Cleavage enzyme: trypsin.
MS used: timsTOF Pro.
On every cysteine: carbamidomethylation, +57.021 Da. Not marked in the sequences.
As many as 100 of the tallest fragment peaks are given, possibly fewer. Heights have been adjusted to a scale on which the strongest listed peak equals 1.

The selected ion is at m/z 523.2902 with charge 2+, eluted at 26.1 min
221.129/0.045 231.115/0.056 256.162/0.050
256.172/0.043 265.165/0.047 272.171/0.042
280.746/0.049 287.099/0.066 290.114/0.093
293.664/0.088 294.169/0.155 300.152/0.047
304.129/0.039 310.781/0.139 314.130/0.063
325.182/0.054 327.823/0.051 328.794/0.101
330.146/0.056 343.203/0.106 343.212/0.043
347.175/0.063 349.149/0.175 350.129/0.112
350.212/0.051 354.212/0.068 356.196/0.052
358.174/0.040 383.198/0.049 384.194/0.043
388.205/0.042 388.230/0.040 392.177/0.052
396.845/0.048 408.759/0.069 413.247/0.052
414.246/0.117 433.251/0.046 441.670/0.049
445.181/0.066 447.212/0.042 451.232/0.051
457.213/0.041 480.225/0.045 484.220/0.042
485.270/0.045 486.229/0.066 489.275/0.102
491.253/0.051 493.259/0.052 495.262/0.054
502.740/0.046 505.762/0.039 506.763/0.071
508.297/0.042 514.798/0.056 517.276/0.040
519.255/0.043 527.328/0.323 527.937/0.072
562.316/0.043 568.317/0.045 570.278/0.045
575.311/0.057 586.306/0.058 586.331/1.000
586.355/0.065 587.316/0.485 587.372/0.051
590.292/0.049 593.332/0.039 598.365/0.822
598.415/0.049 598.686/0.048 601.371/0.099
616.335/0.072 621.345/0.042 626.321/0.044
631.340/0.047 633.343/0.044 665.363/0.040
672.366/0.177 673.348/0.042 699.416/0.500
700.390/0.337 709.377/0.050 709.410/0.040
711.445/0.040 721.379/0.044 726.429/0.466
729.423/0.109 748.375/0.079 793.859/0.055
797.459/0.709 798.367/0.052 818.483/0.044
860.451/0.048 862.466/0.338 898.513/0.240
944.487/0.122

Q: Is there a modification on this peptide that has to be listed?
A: None.

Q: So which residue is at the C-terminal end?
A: R, arginine.

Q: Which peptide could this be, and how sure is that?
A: FTAQALAAPR
Conf.: near certain

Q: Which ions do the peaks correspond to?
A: 598.365 -> y6, 797.459 -> y8, 726.429 -> y7, 527.328 -> y5, 898.513 -> y9, 414.246 -> y4, 231.115 -> b2-H2O, 221.129 -> a2, 343.212 -> y3, 519.255 -> b5, 272.171 -> y2